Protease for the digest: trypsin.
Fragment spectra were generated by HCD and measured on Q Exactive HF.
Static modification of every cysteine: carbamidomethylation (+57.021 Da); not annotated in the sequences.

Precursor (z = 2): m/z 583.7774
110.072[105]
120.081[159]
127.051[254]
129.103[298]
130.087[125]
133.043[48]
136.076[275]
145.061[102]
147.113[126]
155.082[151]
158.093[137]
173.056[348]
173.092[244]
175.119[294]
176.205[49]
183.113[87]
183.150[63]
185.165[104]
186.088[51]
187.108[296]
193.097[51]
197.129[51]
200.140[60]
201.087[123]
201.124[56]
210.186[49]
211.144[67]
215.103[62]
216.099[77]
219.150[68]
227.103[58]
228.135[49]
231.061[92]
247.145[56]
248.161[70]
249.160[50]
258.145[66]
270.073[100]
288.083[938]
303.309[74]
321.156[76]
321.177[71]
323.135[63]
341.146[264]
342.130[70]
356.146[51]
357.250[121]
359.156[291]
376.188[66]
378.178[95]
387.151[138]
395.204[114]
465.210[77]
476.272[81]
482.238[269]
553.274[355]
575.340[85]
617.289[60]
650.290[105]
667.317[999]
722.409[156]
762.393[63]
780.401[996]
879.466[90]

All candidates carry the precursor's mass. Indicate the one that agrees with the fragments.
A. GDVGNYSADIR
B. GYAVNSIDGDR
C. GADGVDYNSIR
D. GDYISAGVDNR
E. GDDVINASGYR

Answer: E

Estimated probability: 99%
Fragment ions:
175.119: y_1
395.204: y_3
482.238: y_4
553.274: y_5
667.317: y_6
780.401: y_7
879.466: y_8
173.056: b_2
288.083: b_3
387.151: b_4
158.093: y_1-17
321.156: y_2-17
378.178: y_3-17
465.210: y_4-17
650.290: y_6-17
762.393: y_7-18
270.073: b_3-18
145.061: a_2
359.156: a_4
186.088: int. NA
187.108: int. DV-28
200.140: int. IN-28
215.103: int. DV
216.099: int. ASG
228.135: int. IN
231.061: int. DD
136.076: immonium Y